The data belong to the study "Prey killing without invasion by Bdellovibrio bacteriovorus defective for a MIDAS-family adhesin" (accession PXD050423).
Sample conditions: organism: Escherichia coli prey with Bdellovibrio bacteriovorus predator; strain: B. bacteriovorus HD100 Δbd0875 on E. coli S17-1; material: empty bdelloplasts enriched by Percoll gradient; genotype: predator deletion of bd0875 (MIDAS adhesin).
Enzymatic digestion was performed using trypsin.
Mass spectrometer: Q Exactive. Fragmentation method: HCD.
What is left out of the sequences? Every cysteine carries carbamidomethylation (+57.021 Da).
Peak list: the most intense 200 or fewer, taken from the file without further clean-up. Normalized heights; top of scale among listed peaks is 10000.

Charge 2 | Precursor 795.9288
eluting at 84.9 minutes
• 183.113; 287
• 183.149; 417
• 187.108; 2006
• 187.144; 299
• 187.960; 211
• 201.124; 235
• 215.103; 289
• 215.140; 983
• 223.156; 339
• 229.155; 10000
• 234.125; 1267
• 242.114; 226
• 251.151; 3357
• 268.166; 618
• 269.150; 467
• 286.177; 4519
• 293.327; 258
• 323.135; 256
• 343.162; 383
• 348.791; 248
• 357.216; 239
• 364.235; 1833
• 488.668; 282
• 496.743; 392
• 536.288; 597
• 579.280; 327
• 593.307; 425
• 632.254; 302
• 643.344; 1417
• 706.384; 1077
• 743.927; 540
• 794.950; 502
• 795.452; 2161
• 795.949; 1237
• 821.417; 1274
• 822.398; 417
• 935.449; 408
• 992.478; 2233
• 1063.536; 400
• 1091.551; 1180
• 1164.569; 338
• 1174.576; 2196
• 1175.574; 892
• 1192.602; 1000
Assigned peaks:
229.155  y2 +PL
286.177  y3 +G
251.151  b2 +LH
364.235  b3 +I
536.288  b5 +GD
593.307  b6 +G
706.384  b7 +L
821.417  b8 +D
935.449  b9 +N
992.478  b10 +G
496.743  b10(2+)
1091.551  b11 +V
1192.602  b12 +T
268.166  y3-H2O
1174.576  b12-H2O
223.156  a2
183.113  internal VT-H2O
187.144  internal TI-CO
201.124  internal VT
215.140  internal TI
343.162  internal LDN
1175.574  b12-H2O+i
Possible sequences: {"LHIGDGLDNGVTIGPL": "99%"}
Mods: none | Theoretical neutral mass: 1589.8413 Da | Matched intensity: 71% | Precursor neutral mass: 1589.843 Da | Cleavage: one end was not made by the enzyme